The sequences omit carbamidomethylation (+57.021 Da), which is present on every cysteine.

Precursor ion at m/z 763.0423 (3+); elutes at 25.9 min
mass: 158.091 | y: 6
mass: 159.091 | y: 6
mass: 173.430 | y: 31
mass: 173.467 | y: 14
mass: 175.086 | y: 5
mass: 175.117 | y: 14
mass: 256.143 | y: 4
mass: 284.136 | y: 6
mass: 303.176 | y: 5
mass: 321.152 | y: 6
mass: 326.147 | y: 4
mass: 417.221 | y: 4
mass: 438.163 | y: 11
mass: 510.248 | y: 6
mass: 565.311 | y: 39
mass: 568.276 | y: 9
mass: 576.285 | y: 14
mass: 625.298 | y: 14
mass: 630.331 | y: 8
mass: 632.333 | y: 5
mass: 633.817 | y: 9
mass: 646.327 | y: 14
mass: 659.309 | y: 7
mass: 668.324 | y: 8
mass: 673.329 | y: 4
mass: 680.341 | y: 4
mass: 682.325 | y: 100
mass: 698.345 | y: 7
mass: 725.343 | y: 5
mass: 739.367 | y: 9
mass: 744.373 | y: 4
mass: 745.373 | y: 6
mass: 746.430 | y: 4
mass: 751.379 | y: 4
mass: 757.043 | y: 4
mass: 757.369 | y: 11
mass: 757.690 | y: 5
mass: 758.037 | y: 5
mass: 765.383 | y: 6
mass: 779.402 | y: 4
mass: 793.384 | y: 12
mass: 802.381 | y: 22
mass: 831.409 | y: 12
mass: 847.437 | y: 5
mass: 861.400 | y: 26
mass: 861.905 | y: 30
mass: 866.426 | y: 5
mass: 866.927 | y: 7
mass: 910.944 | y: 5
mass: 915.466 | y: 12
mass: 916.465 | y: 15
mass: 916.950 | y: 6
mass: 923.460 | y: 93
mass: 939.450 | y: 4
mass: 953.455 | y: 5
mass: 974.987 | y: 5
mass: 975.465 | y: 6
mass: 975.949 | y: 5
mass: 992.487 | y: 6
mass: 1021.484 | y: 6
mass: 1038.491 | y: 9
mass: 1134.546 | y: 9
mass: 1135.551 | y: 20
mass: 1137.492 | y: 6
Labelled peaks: -
Assignment: no peptide assigned

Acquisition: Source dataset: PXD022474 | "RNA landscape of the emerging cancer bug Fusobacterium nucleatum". Derived from Fusobacterium nucleatum subsp. nucleatum ATCC 23726. Sample details: strain: ATCC 23726. Protein cleavage by trypsin. Precursors were fragmented using HCD; instrument: Orbitrap Fusion.